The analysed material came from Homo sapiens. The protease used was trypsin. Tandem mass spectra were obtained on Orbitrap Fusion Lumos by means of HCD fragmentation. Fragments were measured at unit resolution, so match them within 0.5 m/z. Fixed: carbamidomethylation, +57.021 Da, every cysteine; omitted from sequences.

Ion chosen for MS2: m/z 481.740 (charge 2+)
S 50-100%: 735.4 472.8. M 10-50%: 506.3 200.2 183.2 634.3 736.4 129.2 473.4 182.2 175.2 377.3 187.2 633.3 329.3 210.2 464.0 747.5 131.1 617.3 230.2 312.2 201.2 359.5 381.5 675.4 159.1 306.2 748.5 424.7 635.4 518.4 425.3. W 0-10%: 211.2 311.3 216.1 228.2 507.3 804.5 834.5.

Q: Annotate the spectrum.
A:
175.2	y1
306.2	y2
377.3	y3
506.3	y4
634.3	y5
735.4	y6
834.5	y7
228.2	b2
329.3	b3
617.3	y5-NH3
210.2	b2-H2O
311.3	b3-H2O
312.2	b3-NH3
200.2	a2
472.8	p-H2O 2+
507.3	y4 13C
635.4	y5 13C
736.4	y6 13C

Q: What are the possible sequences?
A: QVTQEAMR, almost certain